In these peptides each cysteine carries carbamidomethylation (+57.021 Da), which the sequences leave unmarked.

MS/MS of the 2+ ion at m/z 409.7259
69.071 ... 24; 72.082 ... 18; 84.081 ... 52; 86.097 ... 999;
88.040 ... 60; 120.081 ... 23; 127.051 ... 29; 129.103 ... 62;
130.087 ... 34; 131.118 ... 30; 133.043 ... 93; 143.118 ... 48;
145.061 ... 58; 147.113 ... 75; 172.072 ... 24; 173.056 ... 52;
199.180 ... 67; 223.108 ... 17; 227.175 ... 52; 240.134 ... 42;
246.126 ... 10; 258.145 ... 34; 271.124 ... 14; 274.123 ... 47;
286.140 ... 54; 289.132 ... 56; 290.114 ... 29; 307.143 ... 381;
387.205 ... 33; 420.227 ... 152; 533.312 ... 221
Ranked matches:
1. GDIISWK (prob. 85%)
Theoretical neutral mass: 817.4334 Da
Precursor error: +4.7 ppm
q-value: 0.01
Species: Dreissena polymorpha
Measured neutral mass: 817.437 Da
Order taken from the database: G1-D2, S5-W6
Ion assignments: y1 (147.11) | y3 (420.23) | y4 (533.31) | b2 (173.06) | b3 (286.14) | y1-H2O (129.10) | y1-NH3 (130.09) | a2 (145.06) | a3 (258.15) | II-CO internal (199.18) | II internal (227.18) | ISW internal (387.21) | K-NH3 immonium (84.08) | L/I immonium (86.10) | D immonium (88.04)

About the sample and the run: The origin of the sample is Dreissena polymorpha. Proteolysis: trypsin. The instrument in this experiment was Q Exactive HF.